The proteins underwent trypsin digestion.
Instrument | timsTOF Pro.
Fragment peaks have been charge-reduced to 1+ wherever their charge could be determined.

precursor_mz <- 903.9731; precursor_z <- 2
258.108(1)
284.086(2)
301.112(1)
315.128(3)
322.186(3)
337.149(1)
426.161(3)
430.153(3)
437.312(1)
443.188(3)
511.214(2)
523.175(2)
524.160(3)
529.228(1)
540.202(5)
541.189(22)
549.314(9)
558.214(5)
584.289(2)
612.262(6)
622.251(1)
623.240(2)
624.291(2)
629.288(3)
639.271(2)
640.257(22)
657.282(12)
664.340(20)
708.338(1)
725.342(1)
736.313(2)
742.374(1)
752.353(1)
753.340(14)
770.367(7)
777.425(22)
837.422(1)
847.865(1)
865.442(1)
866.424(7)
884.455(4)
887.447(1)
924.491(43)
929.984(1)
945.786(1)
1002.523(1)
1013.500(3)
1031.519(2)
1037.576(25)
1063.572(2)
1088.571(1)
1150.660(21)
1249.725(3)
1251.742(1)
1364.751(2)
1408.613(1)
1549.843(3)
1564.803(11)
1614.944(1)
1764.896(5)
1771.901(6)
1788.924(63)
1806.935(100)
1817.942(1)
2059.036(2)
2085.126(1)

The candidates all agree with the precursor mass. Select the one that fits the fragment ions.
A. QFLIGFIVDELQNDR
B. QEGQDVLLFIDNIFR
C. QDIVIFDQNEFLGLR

B (QEGQDVLLFIDNIFR). b and y ion matches: 0 for A, 16 for B and 0 for C.

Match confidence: 99%
Peak annotations:
- 1806.935: precursor
- 924.491: y7
- 1037.576: y8
- 640.257: b6-NH3
- 777.425: y6
- 541.189: b5-NH3
- 1150.660: y9
- 664.340: y5
- 753.340: b7-NH3
- 657.282: b6
- 549.314: y4
- 770.367: b7
- 866.424: b8-NH3
- 540.202: b5-H2O
- 558.214: b5
- 426.161: b4-NH3
- 629.288: a6
- 1013.500: b9-NH3
- 443.188: b4
- 1549.843: y13
- 322.186: y2
- 315.128: b3
- 430.153: int(EGQD)
- 1249.725: y10
- 639.271: b6-H2O
- 1364.751: y11
- 258.108: b2
- 301.112: int(GQD)
- 865.442: b8-H2O
- 742.374: a7
- 752.353: b7-H2O